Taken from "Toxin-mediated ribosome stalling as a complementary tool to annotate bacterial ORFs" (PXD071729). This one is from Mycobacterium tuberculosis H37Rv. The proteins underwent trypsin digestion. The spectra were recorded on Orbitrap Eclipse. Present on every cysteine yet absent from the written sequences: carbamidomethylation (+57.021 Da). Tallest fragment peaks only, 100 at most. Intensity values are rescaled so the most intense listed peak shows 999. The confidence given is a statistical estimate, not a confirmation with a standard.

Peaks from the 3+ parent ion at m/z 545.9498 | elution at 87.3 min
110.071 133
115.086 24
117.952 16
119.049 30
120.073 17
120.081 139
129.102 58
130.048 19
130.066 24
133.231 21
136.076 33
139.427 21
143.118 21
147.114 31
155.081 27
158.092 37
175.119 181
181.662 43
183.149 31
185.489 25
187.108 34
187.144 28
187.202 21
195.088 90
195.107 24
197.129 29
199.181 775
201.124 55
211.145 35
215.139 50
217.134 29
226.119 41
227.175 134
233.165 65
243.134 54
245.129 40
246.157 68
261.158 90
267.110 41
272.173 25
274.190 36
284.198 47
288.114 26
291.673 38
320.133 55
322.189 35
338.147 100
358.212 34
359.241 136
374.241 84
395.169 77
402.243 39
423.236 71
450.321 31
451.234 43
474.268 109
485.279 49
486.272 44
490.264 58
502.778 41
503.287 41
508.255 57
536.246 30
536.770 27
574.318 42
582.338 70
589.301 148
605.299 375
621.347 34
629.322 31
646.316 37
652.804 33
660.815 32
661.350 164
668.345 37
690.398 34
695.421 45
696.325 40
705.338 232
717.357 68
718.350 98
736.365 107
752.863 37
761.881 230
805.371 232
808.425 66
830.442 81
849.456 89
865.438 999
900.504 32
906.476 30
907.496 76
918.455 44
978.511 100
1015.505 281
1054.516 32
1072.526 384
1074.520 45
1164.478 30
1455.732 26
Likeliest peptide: ILAEHGPLSEDDIAR (confidence 99%)
Modified residues: none; Theoretical neutral mass: 1634.8264 Da; Error: +0.7 ppm; Matched intensity: 52%; Bonds covered: 13 of 14; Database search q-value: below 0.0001; Species: Mycobacterium tuberculosis; Observed mass: 1634.828 Da; Residues whose order the peaks leave open: A3-E4
Labelled peaks: 199.181 = a2, 1072.526 = y10, 605.299 = y11(2+), 1015.505 = y9, 705.338 = y13(2+), 805.371 = y7, 761.881 = y14(2+), 175.119 = y1, 589.301 = y5, 359.241 = y3, 227.175 = b2, 110.071 = Imm-H, 474.268 = y4, 338.147 = int. AEH, 718.350 = y6, 195.088 = int. HG, 395.169 = int. AEHG, 246.157 = y2, 508.255 = y9(2+), 201.124 = int. LS, 918.455 = y8, 451.234 = int. LAEH, 267.110 = int. EH, 696.325 = y13-H2O(2+), 752.863 = y14-H2O(2+), 158.092 = y1-NH3, 211.145 = int. PL, 621.347 = b6, 1054.516 = y10-H2O, 900.504 = b9-H2O, 660.815 = y12-H2O(2+), 183.149 = int. PL-CO, 536.770 = y10(2+), 155.081 = int. GP
Likely interfering peptide: LIGFSAELGGK (2+, m/z 546.31): 147.114 = y1, 261.158 = y3, 284.198 = b3, 374.241 = y4, 503.287 = y5, 574.318 = y6, 661.350 = y7, 808.425 = y8, 865.438 = y9